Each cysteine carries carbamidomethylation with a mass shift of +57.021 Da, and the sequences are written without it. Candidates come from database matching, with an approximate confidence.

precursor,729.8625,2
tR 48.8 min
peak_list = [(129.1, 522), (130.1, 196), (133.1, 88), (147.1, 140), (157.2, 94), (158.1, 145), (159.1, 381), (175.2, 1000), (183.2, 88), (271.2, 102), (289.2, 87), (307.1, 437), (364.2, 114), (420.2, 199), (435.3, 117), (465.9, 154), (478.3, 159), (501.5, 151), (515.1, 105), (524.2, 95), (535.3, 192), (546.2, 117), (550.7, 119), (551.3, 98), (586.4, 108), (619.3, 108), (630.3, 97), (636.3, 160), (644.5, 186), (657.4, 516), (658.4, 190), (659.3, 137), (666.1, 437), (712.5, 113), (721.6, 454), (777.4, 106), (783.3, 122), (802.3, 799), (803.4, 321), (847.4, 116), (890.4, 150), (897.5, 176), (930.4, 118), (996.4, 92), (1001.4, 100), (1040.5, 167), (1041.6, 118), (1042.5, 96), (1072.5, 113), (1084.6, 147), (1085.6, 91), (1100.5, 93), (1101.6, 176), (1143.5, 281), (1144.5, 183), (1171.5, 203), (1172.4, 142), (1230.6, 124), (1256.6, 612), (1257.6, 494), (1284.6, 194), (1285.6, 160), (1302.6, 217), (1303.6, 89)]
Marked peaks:
175.2 y1
657.4 y6
1101.6 y10
551.3 y10^2
644.5 y11^2
802.3 b7
930.4 b8
1100.5 b10
1171.5 b11
586.4 b11^2
1284.6 b12
157.2 y1-18
158.1 y1-17
271.2 y2-17
890.4 y8-17
1084.6 y10-17
524.2 a5
1001.4 a9
1072.5 a10
1143.5 a11
159.1 immonium W
658.4 y6 13C
803.4 b7 13C
1085.6 y10-17 13C
1172.4 b11 13C
1285.6 b12 13C
Candidates, best first:
* GNWGHLDQVAALR with a sodium ion in place of a proton (+21.982 Da); the site is not settled (prob. 90%)
Protein: Liver carboxylesterase 1 (CES1, P23141)
Residues: 187-199

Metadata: Sample: Homo sapiens. Conditions of this sample: run type: fraction series; strain: HCCLM3; material: cultured cells; health: hepatocellular carcinoma; medium: DMEM with 10% fetal bovine serum; extract: whole-cell lysate tryptic peptides, high-pH reversed-phase fractionated; fraction: 5. Proteins were cut into peptides with trypsin. Spectra were acquired by HCD fragmentation; the instrument was Q Exactive HF. The fragment scans are low resolution (about ±0.5 m/z).